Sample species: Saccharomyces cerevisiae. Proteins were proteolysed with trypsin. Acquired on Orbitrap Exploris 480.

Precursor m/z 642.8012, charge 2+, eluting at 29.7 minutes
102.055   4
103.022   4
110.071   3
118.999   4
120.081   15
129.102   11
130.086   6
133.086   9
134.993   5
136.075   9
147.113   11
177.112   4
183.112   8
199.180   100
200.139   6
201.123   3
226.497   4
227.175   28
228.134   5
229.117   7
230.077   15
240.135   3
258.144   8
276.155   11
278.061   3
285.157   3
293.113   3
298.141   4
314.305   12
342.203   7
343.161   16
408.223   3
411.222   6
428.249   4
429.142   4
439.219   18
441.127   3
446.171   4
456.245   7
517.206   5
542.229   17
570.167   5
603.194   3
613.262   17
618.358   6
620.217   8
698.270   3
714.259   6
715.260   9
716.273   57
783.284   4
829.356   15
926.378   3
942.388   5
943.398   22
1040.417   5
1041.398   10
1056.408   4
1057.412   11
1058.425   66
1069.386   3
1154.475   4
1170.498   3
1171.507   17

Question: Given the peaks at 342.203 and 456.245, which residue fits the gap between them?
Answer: Measured gap 114.042 versus residue mass 114.043: a match to asparagine (N).

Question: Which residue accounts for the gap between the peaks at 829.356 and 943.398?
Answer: Measured gap 114.042 versus residue mass 114.043: a match to asparagine (N).

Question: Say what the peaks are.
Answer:
147.113 → y1+ +K
276.155 → y2+ +E
439.219 → y3+ +Y
542.229 → y4+ +C
613.262 → y5+ +A
716.273 → y6+ +C
829.356 → y7+ +I
943.398 → y8+ +N
1058.425 → y9+ +D
1171.507 → y10+ +L
227.175 → b2+ +IL
342.203 → b3+ +D
456.245 → b4+ +N
129.102 → y1-H2O+
130.086 → y1-NH3+
258.144 → y2-H2O+
698.270 → y6-H2O+
926.378 → y8-NH3+
1040.417 → y9-H2O+
1041.398 → y9-NH3+
1154.475 → y10-NH3+
199.180 → a2+
428.249 → a4+
200.139 → int NI-CO
201.123 → int LD-CO
228.134 → int NI
229.117 → int LD
230.077 → int DN
278.061 → int CAC
293.113 → int YE
343.161 → int LDN
441.127 → int CACY
446.171 → int DNIC
102.055 → immonium E
136.075 → immonium Y

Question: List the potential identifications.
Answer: ILDNICACYEK
Assignment confidence: firm

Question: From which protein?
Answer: Protein DIA2 (DIA2, Q08496), residues 80 to 90.

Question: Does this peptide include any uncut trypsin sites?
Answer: No site was missed.

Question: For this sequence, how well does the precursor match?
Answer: The calculated m/z equals 642.8018; accordingly, the error equals -0.9 ppm.